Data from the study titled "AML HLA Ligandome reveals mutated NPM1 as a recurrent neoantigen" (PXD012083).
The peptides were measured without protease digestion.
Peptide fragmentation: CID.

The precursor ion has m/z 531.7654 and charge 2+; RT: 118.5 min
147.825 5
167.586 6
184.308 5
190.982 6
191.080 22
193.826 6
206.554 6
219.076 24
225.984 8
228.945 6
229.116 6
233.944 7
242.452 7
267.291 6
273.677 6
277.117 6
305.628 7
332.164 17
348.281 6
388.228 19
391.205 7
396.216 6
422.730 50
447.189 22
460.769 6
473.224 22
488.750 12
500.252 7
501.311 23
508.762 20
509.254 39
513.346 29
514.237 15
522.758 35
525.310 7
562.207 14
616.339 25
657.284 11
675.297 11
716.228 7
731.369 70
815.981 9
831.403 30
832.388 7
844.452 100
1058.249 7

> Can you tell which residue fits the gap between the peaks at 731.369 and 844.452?
The match is leucine or isoleucine (L/I): gap 113.083, residue mass 113.084.

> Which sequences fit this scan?
  SMLDDLRNV, probability 0.99

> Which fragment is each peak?
b2 = 219.076; int. LD = 229.116; b3 = 332.164; y3 = 388.228; y7++ = 422.730; b4 = 447.189; b8++ = 473.224; y4 = 501.311; p-H2O++ = 522.758; b5 = 562.207; y5 = 616.339; b6-H2O = 657.284; b6 = 675.297; y6 = 731.369; b7 = 831.403; y7 = 844.452

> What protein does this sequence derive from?
Integrin beta-2 (ITGB2, P05107), residues 138 to 146.

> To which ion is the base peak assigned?
At m/z 844.452: y7, corresponding to the last 7 residues (LDDLRNV), charge 1+.

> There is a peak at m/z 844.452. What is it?
The peak at m/z 844.452 is y7: the last 7 residues (LDDLRNV), charge 1+.

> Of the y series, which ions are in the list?
y3, y4, y5, y6 and y7.